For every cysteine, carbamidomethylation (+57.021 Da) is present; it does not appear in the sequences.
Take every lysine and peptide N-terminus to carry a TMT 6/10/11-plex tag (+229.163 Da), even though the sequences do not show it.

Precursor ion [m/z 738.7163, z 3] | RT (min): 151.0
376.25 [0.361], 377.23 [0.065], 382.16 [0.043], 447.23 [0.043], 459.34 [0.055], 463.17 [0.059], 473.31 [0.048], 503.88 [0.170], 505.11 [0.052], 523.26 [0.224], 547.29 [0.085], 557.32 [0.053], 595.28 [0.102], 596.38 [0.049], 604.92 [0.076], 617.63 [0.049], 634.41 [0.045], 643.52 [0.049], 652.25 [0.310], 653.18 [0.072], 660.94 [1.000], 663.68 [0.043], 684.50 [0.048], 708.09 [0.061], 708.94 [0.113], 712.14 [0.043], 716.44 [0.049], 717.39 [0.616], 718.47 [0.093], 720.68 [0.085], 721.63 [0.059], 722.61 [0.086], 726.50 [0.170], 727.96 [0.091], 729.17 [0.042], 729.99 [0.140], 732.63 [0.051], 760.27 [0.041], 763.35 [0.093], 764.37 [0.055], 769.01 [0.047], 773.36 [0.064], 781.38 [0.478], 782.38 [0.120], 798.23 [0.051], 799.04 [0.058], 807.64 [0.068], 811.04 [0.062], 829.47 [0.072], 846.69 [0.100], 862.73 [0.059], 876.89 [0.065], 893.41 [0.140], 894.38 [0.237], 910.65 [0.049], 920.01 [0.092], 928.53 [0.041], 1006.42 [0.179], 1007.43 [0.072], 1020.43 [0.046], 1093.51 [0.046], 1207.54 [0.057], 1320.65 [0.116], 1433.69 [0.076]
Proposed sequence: CSDSTLLSNLLEEM(+15.99)K (prob. 99%)
Modified residues: oxidation on M14
Precursor error: -2.5 ppm
Explained intensity: 65%
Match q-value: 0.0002
Protein: AP-3 complex subunit delta-1 (AP3D1, O14617)
Position in protein: 1133-1147
Stretches of unproven order: C1-L6
Assigned peaks: 376.25 (y1), 377.23 (y1 M+1), 503.88 (b7^2), 523.26 (y2), 547.29 (b8^2), 595.28 (b9-18^2), 604.92 (y8^2), 652.25 (y3), 653.18 (y3 M+1), 660.94 (b10^2), 717.39 (b11^2), 763.35 (y4-18), 781.38 (y4), 782.38 (y4 M+1), 846.69 (b13^2), 893.41 (b6), 894.38 (y5), 920.01 (b14^2), 1006.42 (b7), 1093.51 (b8), 1207.54 (b9), 1320.65 (b10), 1433.69 (b11)

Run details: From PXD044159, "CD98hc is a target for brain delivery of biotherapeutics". Species sampled: Homo sapiens. Enzymatic digestion was performed using trypsin. Data were collected with CID fragmentation on Orbitrap Fusion. Fragment masses are of low resolution, good to about 0.5 m/z.